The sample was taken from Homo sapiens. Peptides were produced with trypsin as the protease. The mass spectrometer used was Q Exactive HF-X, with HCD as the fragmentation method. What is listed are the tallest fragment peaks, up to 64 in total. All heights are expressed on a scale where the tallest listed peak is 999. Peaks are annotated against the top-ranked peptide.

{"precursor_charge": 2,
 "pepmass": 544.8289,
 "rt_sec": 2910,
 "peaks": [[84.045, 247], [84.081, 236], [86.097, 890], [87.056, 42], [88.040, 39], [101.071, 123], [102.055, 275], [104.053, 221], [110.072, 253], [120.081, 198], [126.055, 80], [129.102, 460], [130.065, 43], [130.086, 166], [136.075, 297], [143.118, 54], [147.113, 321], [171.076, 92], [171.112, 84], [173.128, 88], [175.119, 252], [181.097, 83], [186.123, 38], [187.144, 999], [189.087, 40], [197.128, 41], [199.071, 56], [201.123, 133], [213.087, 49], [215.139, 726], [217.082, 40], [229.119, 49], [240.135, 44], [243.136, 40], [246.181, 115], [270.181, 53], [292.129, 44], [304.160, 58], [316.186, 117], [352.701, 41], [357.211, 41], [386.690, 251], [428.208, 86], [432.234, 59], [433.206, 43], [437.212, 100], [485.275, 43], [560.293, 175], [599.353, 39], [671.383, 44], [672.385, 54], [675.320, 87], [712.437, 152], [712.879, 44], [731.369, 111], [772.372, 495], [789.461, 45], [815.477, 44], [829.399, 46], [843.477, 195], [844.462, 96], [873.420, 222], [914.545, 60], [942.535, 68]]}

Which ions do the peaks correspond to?
mz,ion
84.045,imm. E-H2O
84.081,imm. K-NH3
86.097,imm. L/I
102.055,imm. E
104.053,imm. M
129.102,y1-H2O
130.086,y1-NH3
147.113,y1
246.181,y2
599.353,b5
712.437,b6
815.477,a7
843.477,b7
914.545,y8-H2O

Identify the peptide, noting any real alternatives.
REILSLMVK 98%

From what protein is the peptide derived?
TNF receptor-associated factor 6 (TRAF6, Q9Y4K3), residues 125 to 133.